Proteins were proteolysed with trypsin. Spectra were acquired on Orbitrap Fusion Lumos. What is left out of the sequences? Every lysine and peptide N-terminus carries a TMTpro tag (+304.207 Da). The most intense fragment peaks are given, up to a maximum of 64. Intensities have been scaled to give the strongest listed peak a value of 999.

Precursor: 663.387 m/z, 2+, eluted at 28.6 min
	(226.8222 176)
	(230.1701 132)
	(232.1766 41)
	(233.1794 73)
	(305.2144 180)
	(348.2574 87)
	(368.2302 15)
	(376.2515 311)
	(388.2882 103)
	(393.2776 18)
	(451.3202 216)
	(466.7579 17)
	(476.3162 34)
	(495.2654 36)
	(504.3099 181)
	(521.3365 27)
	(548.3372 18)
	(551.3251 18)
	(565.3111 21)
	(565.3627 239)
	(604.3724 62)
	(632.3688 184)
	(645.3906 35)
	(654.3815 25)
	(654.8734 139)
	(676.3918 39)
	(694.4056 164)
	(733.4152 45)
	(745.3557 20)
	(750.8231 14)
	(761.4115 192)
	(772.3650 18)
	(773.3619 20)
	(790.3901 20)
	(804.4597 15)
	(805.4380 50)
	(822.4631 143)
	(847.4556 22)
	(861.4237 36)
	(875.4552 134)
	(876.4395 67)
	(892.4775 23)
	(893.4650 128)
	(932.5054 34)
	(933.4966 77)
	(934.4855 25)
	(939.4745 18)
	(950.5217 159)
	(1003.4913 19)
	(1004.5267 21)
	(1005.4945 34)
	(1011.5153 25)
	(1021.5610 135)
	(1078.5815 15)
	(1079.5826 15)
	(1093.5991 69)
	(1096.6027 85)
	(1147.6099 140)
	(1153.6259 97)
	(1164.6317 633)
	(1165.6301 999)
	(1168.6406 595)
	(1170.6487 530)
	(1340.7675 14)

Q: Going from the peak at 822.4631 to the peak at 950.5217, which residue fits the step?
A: The gap equals 128.0586 and corresponds to glutamine (Q), which has a residue mass of 128.0586.

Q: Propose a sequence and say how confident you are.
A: AQQEGGK
Estimated probability: 0.99
Competing matches: -

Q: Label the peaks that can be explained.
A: 451.3202 y1; 565.3627 y3; 694.4056 y4; 822.4631 y5; 950.5217 y6; 376.2515 b1; 504.3099 b2; 632.3688 b3; 761.4115 b4; 875.4552 b6; 548.3372 y3-NH3; 676.3918 y4-H2O; 804.4597 y5-H2O; 805.4380 y5-NH3; 932.5054 y6-H2O; 933.4966 y6-NH3; 466.7579 y6-H2O++; 348.2574 a1; 476.3162 a2; 604.3724 a3; 733.4152 a4; 847.4556 a6; 654.3815 p-H2O++; 654.8734 p-NH3++; 305.2144 cleaved tag

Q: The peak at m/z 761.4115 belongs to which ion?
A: The ion b4 accounts for m/z 761.4115: the first 4 residues (AQQE), charge 1+.

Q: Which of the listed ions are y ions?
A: y1, y3, y4, y5 and y6.

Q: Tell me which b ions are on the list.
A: b1, b2, b3, b4 and b6.